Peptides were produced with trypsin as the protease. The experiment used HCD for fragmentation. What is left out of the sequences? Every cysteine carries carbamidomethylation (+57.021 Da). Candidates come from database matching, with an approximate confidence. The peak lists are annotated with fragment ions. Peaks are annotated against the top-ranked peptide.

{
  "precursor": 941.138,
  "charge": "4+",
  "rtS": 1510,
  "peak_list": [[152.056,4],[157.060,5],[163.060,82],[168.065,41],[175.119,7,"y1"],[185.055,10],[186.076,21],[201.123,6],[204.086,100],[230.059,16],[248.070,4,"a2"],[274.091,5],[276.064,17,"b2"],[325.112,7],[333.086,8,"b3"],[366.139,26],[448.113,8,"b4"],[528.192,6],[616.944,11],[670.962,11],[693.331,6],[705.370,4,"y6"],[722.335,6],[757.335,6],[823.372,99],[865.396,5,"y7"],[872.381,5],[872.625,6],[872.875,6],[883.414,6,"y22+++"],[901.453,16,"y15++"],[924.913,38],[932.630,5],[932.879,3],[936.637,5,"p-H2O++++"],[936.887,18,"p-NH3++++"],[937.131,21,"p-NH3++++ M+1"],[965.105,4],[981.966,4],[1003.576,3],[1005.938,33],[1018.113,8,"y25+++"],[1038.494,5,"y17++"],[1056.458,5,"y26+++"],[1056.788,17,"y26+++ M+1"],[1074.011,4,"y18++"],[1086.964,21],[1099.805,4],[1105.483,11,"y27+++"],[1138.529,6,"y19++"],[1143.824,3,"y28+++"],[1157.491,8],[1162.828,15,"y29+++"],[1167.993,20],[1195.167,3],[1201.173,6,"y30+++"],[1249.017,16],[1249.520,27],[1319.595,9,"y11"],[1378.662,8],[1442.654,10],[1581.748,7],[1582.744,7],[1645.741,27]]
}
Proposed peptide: CDGDFDCEDRTDEANCPTKRPEEVCGPTQFR
Chance of being right: 99%
Modified residues: only the fixed ones
Theoretical neutral mass: 3760.5247 Da
Share of listed intensity explained: 22%
Cleavages seen: 15 of 30